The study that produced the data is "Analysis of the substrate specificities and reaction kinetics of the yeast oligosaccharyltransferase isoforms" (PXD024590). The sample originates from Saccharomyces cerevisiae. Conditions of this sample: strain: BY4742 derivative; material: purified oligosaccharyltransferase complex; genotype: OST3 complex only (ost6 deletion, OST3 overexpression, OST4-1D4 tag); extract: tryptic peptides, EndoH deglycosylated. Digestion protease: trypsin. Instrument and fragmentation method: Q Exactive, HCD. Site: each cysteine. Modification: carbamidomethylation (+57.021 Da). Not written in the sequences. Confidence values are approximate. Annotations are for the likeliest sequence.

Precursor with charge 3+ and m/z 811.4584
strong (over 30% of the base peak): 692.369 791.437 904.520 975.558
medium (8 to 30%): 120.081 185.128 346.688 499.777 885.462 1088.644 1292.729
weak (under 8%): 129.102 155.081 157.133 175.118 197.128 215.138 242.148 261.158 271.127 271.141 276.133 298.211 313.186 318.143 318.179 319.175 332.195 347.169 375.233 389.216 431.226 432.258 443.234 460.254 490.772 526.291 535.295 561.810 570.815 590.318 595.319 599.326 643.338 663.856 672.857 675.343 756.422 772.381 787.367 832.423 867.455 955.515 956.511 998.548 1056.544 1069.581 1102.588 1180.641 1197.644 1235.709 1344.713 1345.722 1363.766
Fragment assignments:
y1 +R 175.118
y3 +IS 375.233
y5 +GY 595.319
y6 +P 692.369
y6++ 346.688
y7 +V 791.437
y8 +I 904.520
y9 +A 975.558
y10 +I 1088.644
y11 +F 1235.709
y12 +G 1292.729
y13 +A 1363.766
b8 772.381
b9 +L 885.462
b9++ 443.234
b10 +L 998.548
b10++ 499.777
b11 +A 1069.581
b11++ 535.295
b12++ +A 570.815
b13 +G 1197.644
b13++ 599.326
b14 +F 1344.713
b14++ 672.857
y6-NH3 675.343
b9-H2O 867.455
b10-H2O++ 490.772
b11-H2O++ 526.291
b12-H2O++ 561.810
b13-H2O++ 590.318
b14-H2O++ 663.856
a2 215.138
int(PG) 155.081
int(LA-CO) 157.133
int(LA) 185.128
int(VP) 197.128
int(AGL) 242.148
int(FI) 261.158
int(AGF) 276.133
int(LLA) 298.211
int(LAAG) 313.186
int(PGY) 318.143
int(GFI) 318.179
int(FIA) 332.195
int(AAGF) 347.169
int(AGFI) 389.216
int(PGYI) 431.226
imm(F) 120.081
b14 isotope 1345.722
ID: EIKDASAGLLAAGFIAIVPGYISR
Assignment confidence: high, 99%
Not ruled out: none close
PTMs: none
Elemental formula: C112H182N28O32
Intensity explained: 91%
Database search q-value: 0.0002
Measured neutral mass: 2431.353 Da